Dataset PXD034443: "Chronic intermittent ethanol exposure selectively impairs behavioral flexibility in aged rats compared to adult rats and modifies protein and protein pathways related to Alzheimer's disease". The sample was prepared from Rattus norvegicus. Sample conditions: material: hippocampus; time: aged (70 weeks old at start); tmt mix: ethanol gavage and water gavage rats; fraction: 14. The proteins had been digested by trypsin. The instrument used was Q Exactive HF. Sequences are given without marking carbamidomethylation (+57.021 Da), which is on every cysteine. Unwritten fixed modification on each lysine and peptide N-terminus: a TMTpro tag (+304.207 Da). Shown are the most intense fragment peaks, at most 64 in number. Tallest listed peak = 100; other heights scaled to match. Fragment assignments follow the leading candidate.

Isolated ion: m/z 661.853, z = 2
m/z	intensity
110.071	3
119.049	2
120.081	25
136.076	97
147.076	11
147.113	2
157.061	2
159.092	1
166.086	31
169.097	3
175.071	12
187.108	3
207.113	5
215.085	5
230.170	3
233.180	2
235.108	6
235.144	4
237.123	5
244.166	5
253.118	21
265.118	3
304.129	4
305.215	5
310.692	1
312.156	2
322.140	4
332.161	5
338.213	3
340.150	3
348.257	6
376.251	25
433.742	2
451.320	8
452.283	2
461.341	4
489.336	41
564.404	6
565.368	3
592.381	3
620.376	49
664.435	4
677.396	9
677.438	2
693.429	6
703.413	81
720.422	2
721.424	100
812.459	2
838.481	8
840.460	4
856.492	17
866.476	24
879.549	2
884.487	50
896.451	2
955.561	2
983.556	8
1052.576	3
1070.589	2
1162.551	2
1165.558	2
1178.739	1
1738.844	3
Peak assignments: 166.086: y1 +F, 253.118: y2 +S, 340.150: y3 +S, 376.251: b1 +A, 489.336: b2 +I, 620.376: b3 +M, 721.424: b4 +T, 884.487: b5 +Y, 983.556: b6 +V, 1070.589: b7 +S, 235.108: y2-18, 322.140: y3-18, 703.413: b4-18, 866.476: b5-18, 1052.576: b7-18, 348.257: a1, 461.341: a2, 592.381: a3, 693.429: a4, 856.492: a5, 955.561: a6, 147.076: internal-SS-28, 157.061: internal-SS-18, 169.097: internal-VS-18, 175.071: internal-SS, 187.108: internal-VS, 237.123: internal-TY-28, 265.118: internal-TY, 120.081: immonium F, 136.076: immonium Y, 305.215: intact tag
Possible peptides:
1) AIMTYVSSF - firm, 99%
Elemental formula: C55[13C]7H96N10[15N]2O17S
Theoretical neutral mass: 1321.6913 Da
Share of listed intensity explained: 85%
Bond coverage: 8 of 8
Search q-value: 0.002
Residues whose order the peaks leave open: none